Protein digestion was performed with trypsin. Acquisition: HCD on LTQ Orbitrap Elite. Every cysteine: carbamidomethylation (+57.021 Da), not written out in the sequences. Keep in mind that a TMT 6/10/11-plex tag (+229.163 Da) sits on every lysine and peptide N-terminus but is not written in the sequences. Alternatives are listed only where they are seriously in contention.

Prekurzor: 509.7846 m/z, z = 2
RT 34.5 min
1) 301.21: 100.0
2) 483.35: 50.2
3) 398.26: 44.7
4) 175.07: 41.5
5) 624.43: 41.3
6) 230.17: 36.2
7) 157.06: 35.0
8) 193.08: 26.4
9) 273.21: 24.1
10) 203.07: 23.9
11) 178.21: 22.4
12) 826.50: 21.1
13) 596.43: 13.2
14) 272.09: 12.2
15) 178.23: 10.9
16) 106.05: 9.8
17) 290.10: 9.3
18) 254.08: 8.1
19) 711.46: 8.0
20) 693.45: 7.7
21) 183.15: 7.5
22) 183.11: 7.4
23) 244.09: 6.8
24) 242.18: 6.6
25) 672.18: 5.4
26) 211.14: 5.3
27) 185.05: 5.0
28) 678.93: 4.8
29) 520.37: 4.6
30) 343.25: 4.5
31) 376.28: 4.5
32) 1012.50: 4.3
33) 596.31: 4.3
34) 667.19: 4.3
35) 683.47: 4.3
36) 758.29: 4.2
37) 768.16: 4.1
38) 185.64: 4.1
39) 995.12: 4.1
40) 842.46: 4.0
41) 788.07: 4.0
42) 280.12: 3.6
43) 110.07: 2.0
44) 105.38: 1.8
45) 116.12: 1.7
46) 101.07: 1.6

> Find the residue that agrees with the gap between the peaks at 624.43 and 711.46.
The spacing of 87.03 matches serine (S), whose residue mass is 87.03.

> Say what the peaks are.
y1	106.05
y2	193.08
b1	301.21
b2	398.26
b4	624.43
b5	711.46
y2-H2O	175.07
y3-H2O	290.10
b5-H2O	693.45
a1	273.21
a3	483.35
a4	596.43
a5	683.47
int. PI-CO	183.15
int. SD-H2O	185.05
int. SD	203.07
int. PI	211.14
cleaved tag	230.17

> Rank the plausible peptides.
APILSDSS, near certain, 99%

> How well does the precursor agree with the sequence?
Referenced to the computed m/z of 509.7845, the error is +0.1 ppm.